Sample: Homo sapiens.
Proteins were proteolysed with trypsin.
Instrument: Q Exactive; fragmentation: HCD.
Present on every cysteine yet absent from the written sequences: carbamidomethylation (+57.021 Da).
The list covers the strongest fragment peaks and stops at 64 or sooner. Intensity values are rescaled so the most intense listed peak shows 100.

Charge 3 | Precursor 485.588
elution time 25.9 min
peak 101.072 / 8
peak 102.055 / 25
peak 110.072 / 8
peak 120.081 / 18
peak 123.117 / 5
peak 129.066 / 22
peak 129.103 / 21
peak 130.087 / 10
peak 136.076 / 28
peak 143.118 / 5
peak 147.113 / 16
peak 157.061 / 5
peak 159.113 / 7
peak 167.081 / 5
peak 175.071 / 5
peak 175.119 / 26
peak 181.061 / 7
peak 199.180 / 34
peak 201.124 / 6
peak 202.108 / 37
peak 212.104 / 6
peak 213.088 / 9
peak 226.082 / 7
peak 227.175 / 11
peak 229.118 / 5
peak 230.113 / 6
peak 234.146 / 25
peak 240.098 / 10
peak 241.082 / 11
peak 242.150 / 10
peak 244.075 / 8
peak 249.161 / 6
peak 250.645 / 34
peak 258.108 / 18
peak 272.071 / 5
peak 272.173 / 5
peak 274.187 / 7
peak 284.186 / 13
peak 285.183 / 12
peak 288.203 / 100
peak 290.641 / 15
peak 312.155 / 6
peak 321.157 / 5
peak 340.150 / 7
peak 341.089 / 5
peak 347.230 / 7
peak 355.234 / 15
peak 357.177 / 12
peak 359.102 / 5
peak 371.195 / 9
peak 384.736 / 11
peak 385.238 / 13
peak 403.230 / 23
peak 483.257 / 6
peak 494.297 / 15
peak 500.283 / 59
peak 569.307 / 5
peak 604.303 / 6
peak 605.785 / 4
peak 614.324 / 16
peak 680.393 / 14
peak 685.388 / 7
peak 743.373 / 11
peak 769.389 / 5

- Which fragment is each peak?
  175.119,y(1)
288.203,y(2)
403.230,y(3)
500.283,y(4)
250.645,y(4)++
614.324,y(5)
743.373,y(6)
227.175,b(2)
355.234,b(3)
483.257,y(4)-NH3
605.785,y(10)-H2O++
199.180,a(2)
357.177,int(QEV)
371.195,int(IQE)
101.072,imm(Q)
102.055,imm(E)

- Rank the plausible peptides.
  IIQEVEENPDLR
Confidence: 99%

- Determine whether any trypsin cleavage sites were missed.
  It has none.

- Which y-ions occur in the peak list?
  y1, y2, y3, y4, y5 and y6.